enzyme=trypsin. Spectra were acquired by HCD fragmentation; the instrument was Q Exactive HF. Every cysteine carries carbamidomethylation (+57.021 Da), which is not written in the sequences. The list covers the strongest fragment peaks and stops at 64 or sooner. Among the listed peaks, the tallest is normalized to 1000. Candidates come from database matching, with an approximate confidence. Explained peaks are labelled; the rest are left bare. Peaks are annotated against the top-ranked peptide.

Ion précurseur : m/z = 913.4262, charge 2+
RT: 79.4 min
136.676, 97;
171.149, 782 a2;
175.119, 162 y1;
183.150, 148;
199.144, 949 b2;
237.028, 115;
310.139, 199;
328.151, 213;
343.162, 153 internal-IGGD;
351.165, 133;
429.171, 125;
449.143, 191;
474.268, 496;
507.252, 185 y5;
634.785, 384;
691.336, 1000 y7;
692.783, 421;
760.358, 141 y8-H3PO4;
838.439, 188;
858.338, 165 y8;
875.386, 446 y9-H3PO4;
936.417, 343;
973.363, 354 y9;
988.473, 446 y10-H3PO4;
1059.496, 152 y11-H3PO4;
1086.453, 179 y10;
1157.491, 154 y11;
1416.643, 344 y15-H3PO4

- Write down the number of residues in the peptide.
  18 residues.

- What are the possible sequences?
  1) VVIGGDQALDS[Phospho]PSGSTSR, probability 0.90

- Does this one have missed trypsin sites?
  It has none.

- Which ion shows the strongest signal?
  Peak m/z 691.336 -> y7: the last 7 residues (PSGSTSR), charge 1+.

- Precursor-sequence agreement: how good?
  The m/z should be 913.4200 in theory, so the error is +6.8 ppm.

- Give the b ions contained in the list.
  b2.